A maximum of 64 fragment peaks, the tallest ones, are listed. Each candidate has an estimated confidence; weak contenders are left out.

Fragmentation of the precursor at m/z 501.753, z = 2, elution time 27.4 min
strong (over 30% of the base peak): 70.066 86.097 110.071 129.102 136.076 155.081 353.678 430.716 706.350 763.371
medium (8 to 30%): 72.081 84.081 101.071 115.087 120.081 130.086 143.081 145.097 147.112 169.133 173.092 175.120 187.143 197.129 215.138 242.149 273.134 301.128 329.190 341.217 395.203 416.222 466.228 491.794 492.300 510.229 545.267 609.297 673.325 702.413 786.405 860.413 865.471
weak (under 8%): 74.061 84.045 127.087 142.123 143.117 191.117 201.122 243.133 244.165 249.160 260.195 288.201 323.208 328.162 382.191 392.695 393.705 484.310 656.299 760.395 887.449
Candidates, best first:
- AAPGPVDYGR, 0.99
Molecular formula: C44H67N13O14; Theoretical neutral mass: 1001.4930 Da; Share of listed intensity explained: 39%; Cleavages seen: 7 of 9; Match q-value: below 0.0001; Measured neutral mass: 1001.491 Da; Order taken from the database: Y8-G9
Annotation:
| m/z | ion |
|---|---|
| 70.066 | imm. P |
| 72.081 | imm. V |
| 115.087 | a2 |
| 136.076 | imm. Y |
| 143.081 | b2 |
| 175.120 | y1 |
| 353.678 | y6^2 |
| 382.191 | y7^2 |
| 395.203 | y3 |
| 430.716 | y8^2 |
| 466.228 | internal PGPVD |
| 510.229 | y4 |
| 609.297 | y5 |
| 706.350 | y6 |
| 763.371 | y7 |

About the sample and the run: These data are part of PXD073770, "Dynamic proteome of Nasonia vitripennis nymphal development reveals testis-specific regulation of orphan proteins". Species sampled: Nasonia vitripennis. The digestion used trypsin. Data were collected on Q Exactive HF.